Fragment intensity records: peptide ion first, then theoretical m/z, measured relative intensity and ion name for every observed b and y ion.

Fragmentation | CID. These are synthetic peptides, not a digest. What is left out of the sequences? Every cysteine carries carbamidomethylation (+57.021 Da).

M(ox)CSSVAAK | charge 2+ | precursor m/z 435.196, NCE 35
147.113 -> I=12 "y1"
218.150 -> I=20 "y2"
238.147 -> I=2 "y5²⁺"
289.187 -> I=27 "y3"
308.073 -> I=52 "b2"
361.679 -> I=12 "y7²⁺"
388.255 -> I=17 "y4"
395.105 -> I=28 "b3"
475.287 -> I=51 "y5"
482.137 -> I=9 "b4"
562.320 -> I=100 "y6"
581.206 -> I=6 "b5"
652.243 -> I=3 "b6"
722.350 -> I=11 "y7"
723.280 -> I=9 "b7"

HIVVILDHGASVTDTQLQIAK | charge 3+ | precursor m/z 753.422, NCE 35
218.150 -> I=1 "y2"
225.147 -> I=1 "b4²⁺"
230.150 -> I=3 "y4²⁺"
251.150 -> I=59 "b2"
331.234 -> I=14 "y3"
338.231 -> I=3 "b6²⁺"
350.219 -> I=15 "b3"
401.245 -> I=3 "y7²⁺"
449.287 -> I=14 "b4"
459.293 -> I=15 "y4"
464.274 -> I=27 "b8²⁺"
492.785 -> I=32 "b9²⁺"
509.282 -> I=5 "y9²⁺"
528.303 -> I=63 "b10²⁺"
558.817 -> I=11 "y10²⁺"
562.371 -> I=59 "b5"
571.819 -> I=40 "b11²⁺"
572.377 -> I=35 "y5"
602.333 -> I=4 "y11²⁺"
621.354 -> I=36 "b12²⁺"
637.851 -> I=9 "y12²⁺"
666.362 -> I=15 "y13²⁺"
671.878 -> I=41 "b13²⁺"
675.455 -> I=25 "b6"
700.435 -> I=42 "y6"
729.391 -> I=54 "b14²⁺"
790.482 -> I=37 "b7"
792.405 -> I=23 "y15²⁺"
801.483 -> I=37 "y7"
843.944 -> I=20 "b16²⁺"
848.947 -> I=20 "y16²⁺"
900.486 -> I=52 "b17²⁺"
905.489 -> I=38 "y17²⁺"
916.510 -> I=48 "y8"
927.541 -> I=32 "b8"
955.023 -> I=54 "y18²⁺"
964.515 -> I=43 "b18²⁺"
984.562 -> I=9 "b9"
1017.557 -> I=100 "y9"
1021.057 -> I=16 "b19²⁺"
1055.600 -> I=17 "b10"
1056.576 -> I=44 "b20²⁺"
1116.626 -> I=32 "y10"
1142.632 -> I=5 "b11"
1203.658 -> I=40 "y11"
1241.700 -> I=6 "b12"
1274.695 -> I=16 "y12"
1331.717 -> I=28 "y13"
1342.748 -> I=5 "b13"
1468.775 -> I=1 "y14"
1583.802 -> I=1 "y15"
1696.886 -> I=1 "y16"

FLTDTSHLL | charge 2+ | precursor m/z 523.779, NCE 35
235.142 -> I=1 "y4²⁺"
245.186 -> I=3 "y2"
261.160 -> I=32 "b2"
343.179 -> I=1 "y6²⁺"
362.207 -> I=8 "b3"
382.245 -> I=2 "y3"
393.703 -> I=3 "y7²⁺"
401.690 -> I=3 "b7²⁺"
450.245 -> I=4 "y8²⁺"
458.232 -> I=14 "b8²⁺"
469.277 -> I=6 "y4"
477.234 -> I=5 "b4"
570.325 -> I=8 "y5"
578.282 -> I=3 "b5"
665.314 -> I=1 "b6"
685.352 -> I=13 "y6"
786.399 -> I=100 "y7"
802.373 -> I=4 "b7"
899.483 -> I=2 "y8"
915.457 -> I=4 "b8"

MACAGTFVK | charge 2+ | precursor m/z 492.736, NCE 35
147.113 -> I=2 "y1"
203.085 -> I=21 "b2"
246.181 -> I=2 "y2"
363.116 -> I=32 "b3"
391.697 -> I=56 "y7²⁺"
393.250 -> I=5 "y3"
427.215 -> I=9 "y8²⁺"
434.153 -> I=13 "b4"
551.319 -> I=40 "y5"
592.222 -> I=1 "b6"
622.356 -> I=54 "y6"
739.290 -> I=1 "b7"
782.387 -> I=100 "y7"
838.359 -> I=9 "b8"
853.424 -> I=30 "y8"

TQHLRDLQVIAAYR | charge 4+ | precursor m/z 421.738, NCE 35
175.119 -> I=2 "y1"
184.090 -> I=1 "b3²⁺"
205.113 -> I=1 "y3²⁺"
230.114 -> I=1 "b2"
240.632 -> I=8 "y4²⁺"
251.133 -> I=1 "b6³⁺"
297.174 -> I=7 "y5²⁺"
331.514 -> I=3 "b8³⁺"
338.182 -> I=7 "y2"
346.708 -> I=2 "y6²⁺"
364.537 -> I=15 "b9³⁺"
367.172 -> I=1 "b3"
376.196 -> I=2 "b6²⁺"
402.231 -> I=100 "y10³⁺"
409.219 -> I=21 "y3"
425.910 -> I=2 "b11³⁺"
432.738 -> I=1 "b7²⁺"
439.926 -> I=1 "y11³⁺"
449.589 -> I=6 "b12³⁺"
467.279 -> I=1 "y8²⁺"
480.257 -> I=84 "y4"
496.767 -> I=17 "b8²⁺"
503.944 -> I=2 "b13³⁺"
524.793 -> I=1 "y9²⁺"
528.299 -> I=1 "y13³⁺"
546.301 -> I=94 "b9²⁺"
593.341 -> I=7 "y5"
602.844 -> I=21 "y10²⁺"
636.358 -> I=1 "b5"
638.362 -> I=5 "b11²⁺"
659.385 -> I=1 "y11²⁺"
692.409 -> I=1 "y6"
751.385 -> I=1 "b6"
755.412 -> I=1 "b13²⁺"
864.469 -> I=1 "b7"
933.552 -> I=1 "y8"
992.527 -> I=1 "b8"

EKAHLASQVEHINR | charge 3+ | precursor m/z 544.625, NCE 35
165.095 -> I=1 "b3²⁺"
175.119 -> I=5 "y1"
258.145 -> I=4 "b2"
270.156 -> I=10 "y4²⁺"
289.162 -> I=4 "y2"
290.166 -> I=2 "b5²⁺"
325.685 -> I=3 "b6²⁺"
329.182 -> I=7 "b3"
334.677 -> I=2 "y5²⁺"
369.201 -> I=4 "b7²⁺"
384.212 -> I=7 "y6²⁺"
402.246 -> I=14 "y3"
433.230 -> I=4 "b8²⁺"
448.241 -> I=9 "y7²⁺"
466.241 -> I=14 "b4"
491.757 -> I=14 "y8²⁺"
527.275 -> I=100 "y9²⁺"
547.285 -> I=1 "b10²⁺"
579.325 -> I=7 "b5"
583.817 -> I=18 "y10²⁺"
650.362 -> I=5 "b6"
652.347 -> I=30 "y11²⁺"
668.347 -> I=13 "y5"
672.357 -> I=5 "b12²⁺"
687.865 -> I=48 "y12²⁺"
729.378 -> I=8 "b13²⁺"
751.913 -> I=2 "y13²⁺"
767.416 -> I=8 "y6"
865.453 -> I=1 "b8"
895.474 -> I=1 "y7"
964.521 -> I=1 "b9"
982.506 -> I=1 "y8"
1053.544 -> I=1 "y9"
1093.564 -> I=1 "b10"
1166.628 -> I=1 "y10"
1230.623 -> I=1 "b11"

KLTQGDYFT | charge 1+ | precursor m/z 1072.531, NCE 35
343.234 -> I=1 "b3"
430.197 -> I=1 "y3"
471.293 -> I=2 "b4"
528.314 -> I=3 "b5"
545.224 -> I=1 "y4"
602.246 -> I=1 "y5"
643.341 -> I=38 "b6"
730.304 -> I=6 "y6"
806.404 -> I=33 "b7"
831.352 -> I=13 "y7"
944.436 -> I=7 "y8"
953.473 -> I=100 "b8"

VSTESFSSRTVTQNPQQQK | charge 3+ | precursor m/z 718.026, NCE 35
266.148 -> I=1 "y4²⁺"
275.171 -> I=8 "y2"
288.155 -> I=2 "b3"
314.674 -> I=7 "y5²⁺"
403.230 -> I=7 "y3"
417.198 -> I=10 "b4"
435.725 -> I=11 "y7²⁺"
486.249 -> I=24 "y8²⁺"
491.235 -> I=3 "b9²⁺"
504.230 -> I=6 "b5"
531.289 -> I=4 "y4"
535.783 -> I=4 "y9²⁺"
541.759 -> I=9 "b10²⁺"
586.307 -> I=5 "y10²⁺"
591.293 -> I=18 "b11²⁺"
628.341 -> I=87 "y5"
641.817 -> I=19 "b12²⁺"
651.298 -> I=16 "b6"
664.357 -> I=22 "y11²⁺"
707.873 -> I=31 "y12²⁺"
738.330 -> I=3 "b7"
742.384 -> I=52 "y6"
751.390 -> I=62 "y13²⁺"
811.394 -> I=2 "b15²⁺"
824.924 -> I=57 "y14²⁺"
825.362 -> I=57 "b8"
868.440 -> I=100 "y15²⁺"
870.443 -> I=21 "y7"
875.424 -> I=15 "b16²⁺"
932.961 -> I=50 "y16²⁺"
939.453 -> I=16 "b17²⁺"
971.490 -> I=58 "y8"
981.464 -> I=10 "b9"
1070.559 -> I=7 "y9"
1082.511 -> I=10 "b10"
1171.607 -> I=2 "y10"
1181.580 -> I=17 "b11"
1282.627 -> I=5 "b12"
1410.686 -> I=3 "b13"
1524.729 -> I=4 "b14"

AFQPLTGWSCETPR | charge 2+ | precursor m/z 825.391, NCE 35
272.172 -> I=6 "y2"
347.171 -> I=13 "b3"
373.219 -> I=5 "y3"
444.224 -> I=2 "b4"
468.206 -> I=1 "y7²⁺"
502.262 -> I=3 "y4"
547.240 -> I=4 "y9²⁺"
557.308 -> I=6 "b5"
603.782 -> I=2 "y10²⁺"
652.309 -> I=67 "y11²⁺"
658.356 -> I=17 "b6"
662.293 -> I=9 "y5"
715.377 -> I=7 "b7"
716.338 -> I=38 "y12²⁺"
749.325 -> I=27 "y6"
789.872 -> I=1 "y13²⁺"
901.457 -> I=16 "b8"
935.404 -> I=12 "y7"
988.489 -> I=6 "b9"
992.425 -> I=38 "y8"
1093.473 -> I=23 "y9"
1148.519 -> I=2 "b10"
1206.557 -> I=2 "y10"
1277.562 -> I=6 "b11"
1303.610 -> I=100 "y11"
1378.610 -> I=8 "b12"
1431.669 -> I=1 "y12"
1475.662 -> I=1 "b13"

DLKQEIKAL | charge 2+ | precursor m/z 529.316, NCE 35
203.139 -> I=11 "y2"
229.118 -> I=5 "b2"
243.140 -> I=1 "b4²⁺"
287.184 -> I=1 "y5²⁺"
307.661 -> I=1 "b5²⁺"
331.234 -> I=15 "y3"
351.213 -> I=1 "y6²⁺"
357.213 -> I=3 "b3"
364.203 -> I=1 "b6²⁺"
415.261 -> I=45 "y7²⁺"
428.250 -> I=7 "b7²⁺"
444.318 -> I=16 "y4"
463.769 -> I=59 "b8²⁺"
471.803 -> I=100 "y8²⁺"
485.272 -> I=7 "b4"
573.361 -> I=8 "y5"
614.314 -> I=13 "b5"
701.419 -> I=22 "y6"
727.398 -> I=30 "b6"
829.514 -> I=9 "y7"
855.493 -> I=20 "b7"
926.531 -> I=1 "b8"
942.598 -> I=1 "y8"

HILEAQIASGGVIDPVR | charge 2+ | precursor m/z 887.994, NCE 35
251.150 -> I=6 "b2"
274.187 -> I=2 "y2"
364.234 -> I=5 "b3"
371.240 -> I=62 "y3"
450.251 -> I=1 "y9²⁺"
482.267 -> I=2 "b9²⁺"
486.267 -> I=20 "y4"
493.277 -> I=12 "b4"
539.288 -> I=1 "b11²⁺"
542.311 -> I=2 "y11²⁺"
564.314 -> I=17 "b5"
599.351 -> I=17 "y5"
606.341 -> I=3 "y12²⁺"
641.859 -> I=3 "y13²⁺"
645.364 -> I=7 "b13²⁺"
692.373 -> I=39 "b6"
698.420 -> I=8 "y6"
702.878 -> I=7 "b14²⁺"
706.381 -> I=7 "y14²⁺"
751.404 -> I=1 "b15²⁺"
755.441 -> I=22 "y7"
762.923 -> I=6 "y15²⁺"
805.457 -> I=63 "b7"
812.462 -> I=50 "y8"
819.465 -> I=3 "y16²⁺"
876.494 -> I=38 "b8"
899.495 -> I=51 "y9"
963.526 -> I=31 "b9"
970.532 -> I=100 "y10"
1020.547 -> I=12 "b10"
1077.569 -> I=9 "b11"
1083.616 -> I=49 "y11"
1176.637 -> I=24 "b12"
1211.674 -> I=32 "y12"
1282.711 -> I=35 "y13"
1289.721 -> I=37 "b13"
1404.748 -> I=57 "b14"
1411.754 -> I=39 "y14"
1501.801 -> I=1 "b15"
1524.838 -> I=76 "y15"
1600.869 -> I=8 "b16"
1637.922 -> I=4 "y16"